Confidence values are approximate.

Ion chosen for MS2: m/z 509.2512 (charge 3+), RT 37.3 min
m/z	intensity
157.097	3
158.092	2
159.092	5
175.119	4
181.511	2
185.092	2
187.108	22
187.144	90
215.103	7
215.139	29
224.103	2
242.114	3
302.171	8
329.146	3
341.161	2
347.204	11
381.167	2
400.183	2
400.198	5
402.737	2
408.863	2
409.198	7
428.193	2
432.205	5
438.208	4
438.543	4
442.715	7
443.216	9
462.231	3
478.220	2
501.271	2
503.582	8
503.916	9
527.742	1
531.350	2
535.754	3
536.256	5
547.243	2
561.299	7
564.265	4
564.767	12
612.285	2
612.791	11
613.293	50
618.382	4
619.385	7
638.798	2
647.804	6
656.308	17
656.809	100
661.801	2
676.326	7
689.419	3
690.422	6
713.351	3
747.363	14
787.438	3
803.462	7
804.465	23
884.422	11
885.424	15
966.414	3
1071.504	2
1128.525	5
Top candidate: TLSPGWHADVDTAR
Confidence: confident
Molecular formula: C66H100N20O22 | Mass error: -0.2 ppm | Cleavages seen: 11 of 13 | Measured neutral mass: 1524.732 Da | Order taken from the database: T1-L2, T12-A13
Fragment matches:
157.097	3	internal SP-CO
158.092	2	y1-NH3
159.092	5	W immonium
175.119	4	y1
181.511	2	?
185.092	2	internal SP
187.108	22	internal DV-CO
187.144	90	a2
215.103	7	internal DV
215.139	29	b2
224.103	2	internal SPG-H2O
242.114	3	internal SPG
302.171	8	b3
329.146	3	?
341.161	2	internal PGW
347.204	11	y3
381.167	2	internal GWH
400.183	2	?
400.198	5	?
402.737	2	?
408.863	2	y11+++
409.198	7	?
428.193	2	internal SPGW
432.205	5	?
438.208	4	?
438.543	4	?
442.715	7	y8++
443.216	9	?
462.231	3	y4
478.220	2	internal PGWH
501.271	2	?
503.582	8	?
503.916	9	?
527.742	1	?
531.350	2	?
535.754	3	y9++
536.256	5	?
547.243	2	?
561.299	7	y5
564.265	4	y10++
564.767	12	?
612.285	2	?
612.791	11	y11++
613.293	50	?
618.382	4	?
619.385	7	?
638.798	2	?
647.804	6	?
656.308	17	y12++
656.809	100	?
661.801	2	?
676.326	7	y6
689.419	3	?
690.422	6	?
713.351	3	?
747.363	14	y7
787.438	3	?
803.462	7	?
804.465	23	?
884.422	11	y8
885.424	15	?
966.414	3	?
1071.504	2	?
1128.525	5	?

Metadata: Sample source (organism): Chlamydomonas reinhardtii. Deciliated cilia cross-linked in situ with 1 mM DSSO, acetone precipitated, reduced, alkylated, digested with trypsin/LysC, C18 desalted, fractionated by Superdex 30 size exclusion chromatography; Orbitrap Eclipse LC-MS with FAIMS at several compensation voltages. Conditions of this sample: strain: CC-4422 (dhc1b-3, mt+); genotype: dhc1b-3 temperature-sensitive dynein-2 heavy chain mutant; material: cilia; treatment: 34 °C for 10 hours, in situ DSSO cross-linking; medium: Tris-acetate-phosphate (TAP); extract: DSSO cross-linked peptides, size exclusion chromatography fraction; fraction: SEC B12. The protease here was trypsin. Acquired on Orbitrap Eclipse.